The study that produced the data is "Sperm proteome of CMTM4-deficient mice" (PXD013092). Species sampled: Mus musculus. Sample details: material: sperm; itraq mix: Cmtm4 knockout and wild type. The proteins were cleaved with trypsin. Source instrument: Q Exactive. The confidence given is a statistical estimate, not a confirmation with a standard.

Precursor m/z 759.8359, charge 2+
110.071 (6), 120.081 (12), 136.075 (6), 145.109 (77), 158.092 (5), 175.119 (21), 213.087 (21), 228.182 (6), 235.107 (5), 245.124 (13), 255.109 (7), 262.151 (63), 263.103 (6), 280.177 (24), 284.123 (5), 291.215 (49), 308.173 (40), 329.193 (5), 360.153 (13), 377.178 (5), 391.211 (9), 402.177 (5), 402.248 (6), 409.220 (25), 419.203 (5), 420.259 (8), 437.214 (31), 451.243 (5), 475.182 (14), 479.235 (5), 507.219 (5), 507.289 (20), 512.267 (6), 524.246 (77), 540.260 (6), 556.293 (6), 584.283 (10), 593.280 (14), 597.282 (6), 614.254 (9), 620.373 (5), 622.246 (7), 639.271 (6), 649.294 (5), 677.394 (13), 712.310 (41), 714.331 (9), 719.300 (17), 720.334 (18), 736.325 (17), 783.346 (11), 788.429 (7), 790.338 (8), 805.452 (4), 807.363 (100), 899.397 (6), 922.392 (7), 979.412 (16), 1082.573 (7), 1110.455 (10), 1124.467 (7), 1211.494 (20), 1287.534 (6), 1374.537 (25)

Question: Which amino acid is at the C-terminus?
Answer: Serine, symbol S.

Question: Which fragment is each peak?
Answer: 120.081 is imm. F, 136.075 is imm. Y, 145.109 is tag ion, 213.087 is internal PD, 235.107 is internal DF-CO, 245.124 is y2-NH3, 262.151 is y2, 263.103 is internal DF, 280.177 is a1, 284.123 is internal DAP, 308.173 is b1, 360.153 is y3-NH3, 377.178 is y3, 391.211 is b2-H2O, 409.220 is b2, 419.203 is internal FDR, 475.182 is internal PDFD, 507.219 is y4-NH3, 512.267 is a3, 524.246 is y4, 540.260 is b3, 597.282 is b4, 622.246 is y5-NH3, 639.271 is y5, 712.310 is b5, 719.300 is y6-NH3, 736.325 is y6, 783.346 is b6, 790.338 is y7-NH3, 807.363 is y7, 922.392 is y8, 979.412 is y9, 1110.455 is y10, 1211.494 is y11

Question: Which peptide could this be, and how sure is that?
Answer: [iTRAQ4plex]-YTMGDAPDFDRS (confidence 99%)

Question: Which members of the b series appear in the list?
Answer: b1, b2, b3, b4, b5 and b6.

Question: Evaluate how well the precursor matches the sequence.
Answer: Calculated m/z 759.8362 implies an error of -0.4 ppm.

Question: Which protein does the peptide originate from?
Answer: Glutathione S-transferase Mu 1 (Gstm1, P10649), residues 33 to 44; number of other genes with the same peptide: 1.